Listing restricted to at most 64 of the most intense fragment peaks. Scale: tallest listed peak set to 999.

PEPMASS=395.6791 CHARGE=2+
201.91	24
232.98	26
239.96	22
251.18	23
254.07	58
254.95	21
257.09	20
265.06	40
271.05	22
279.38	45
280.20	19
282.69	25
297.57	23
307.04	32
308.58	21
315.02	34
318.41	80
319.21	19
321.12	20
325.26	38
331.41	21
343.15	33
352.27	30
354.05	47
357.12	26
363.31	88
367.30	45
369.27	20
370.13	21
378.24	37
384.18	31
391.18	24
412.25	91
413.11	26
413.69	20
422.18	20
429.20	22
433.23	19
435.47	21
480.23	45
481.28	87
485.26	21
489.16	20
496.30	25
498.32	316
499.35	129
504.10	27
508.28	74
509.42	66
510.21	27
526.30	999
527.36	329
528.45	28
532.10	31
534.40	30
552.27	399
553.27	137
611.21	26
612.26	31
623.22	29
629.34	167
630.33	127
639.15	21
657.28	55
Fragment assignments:
* 254.07 = b2
* 265.06 = y2
* 325.26 = b3
* 412.25 = b4
* 413.11 = b4 isotope
* 498.32 = a5
* 508.28 = b5-H2O
* 526.30 = b5
* 527.36 = b5 isotope
* 629.34 = a6
* 657.28 = b6
Hits: {"RPASNMD": "fairly high, 95%"}
PTMs: none
Calculated mass: 789.3439 Da
Error: -0.4 ppm
Explained intensity: 49%
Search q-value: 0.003
Cleavage: one end was not made by the enzyme
Order taken from the database: R1-P2

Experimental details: Species: Arabidopsis thaliana. Conditions of this sample: genotype: DCS5 overexpression (YFP tag); treatment: immunoprecipitation bait DCS5 (YFP tag). Proteolysis was carried out with trypsin. Recorded with HCD fragmentation (instrument: Orbitrap Fusion). Fragment m/z values are accurate only to about 0.5.